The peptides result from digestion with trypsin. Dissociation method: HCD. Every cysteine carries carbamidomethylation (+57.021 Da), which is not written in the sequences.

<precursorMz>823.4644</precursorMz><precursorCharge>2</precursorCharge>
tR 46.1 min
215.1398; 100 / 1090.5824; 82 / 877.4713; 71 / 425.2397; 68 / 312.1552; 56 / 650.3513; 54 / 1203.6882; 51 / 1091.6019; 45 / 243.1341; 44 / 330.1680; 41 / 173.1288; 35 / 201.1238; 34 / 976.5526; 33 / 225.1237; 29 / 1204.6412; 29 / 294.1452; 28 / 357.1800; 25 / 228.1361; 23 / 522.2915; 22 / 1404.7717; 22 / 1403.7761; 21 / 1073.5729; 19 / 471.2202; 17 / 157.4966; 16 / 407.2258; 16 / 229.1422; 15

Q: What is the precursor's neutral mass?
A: Neutral mass: 1644.914 Da; formula: (m/z − 1.00728) × 2.

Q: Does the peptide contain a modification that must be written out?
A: None to report.

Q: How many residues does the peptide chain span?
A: Length: 14 residues.

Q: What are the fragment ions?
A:
| m/z | ion |
|---|---|
| 522.2915 | y(4)+ |
| 650.3513 | y(5)+ |
| 877.4713 | y(7)+ |
| 976.5526 | y(8)+ |
| 1090.5824 | y(9)+ |
| 1203.6882 | y(10)+ |
| 1403.7761 | y(12)+ |
| 243.1341 | b(2)+ |
| 330.1680 | b(3)+ |
| 1073.5729 | y(9)-NH3+ |
| 225.1237 | b(2)-H2O+ |
| 312.1552 | b(3)-H2O+ |
| 425.2397 | b(4)-H2O+ |
| 215.1398 | a(2)+ |
| 173.1288 | internal IS-CO |
| 201.1238 | internal IS |
| 228.1361 | internal LN |
| 357.1800 | internal IQD |
| 471.2202 | internal NIQD |
| 1404.7717 | y(12)+ iso1 |

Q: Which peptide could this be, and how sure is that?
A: EISLLNVNIQDIFK (near certain, 99%)

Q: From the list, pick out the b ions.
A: b2 and b3.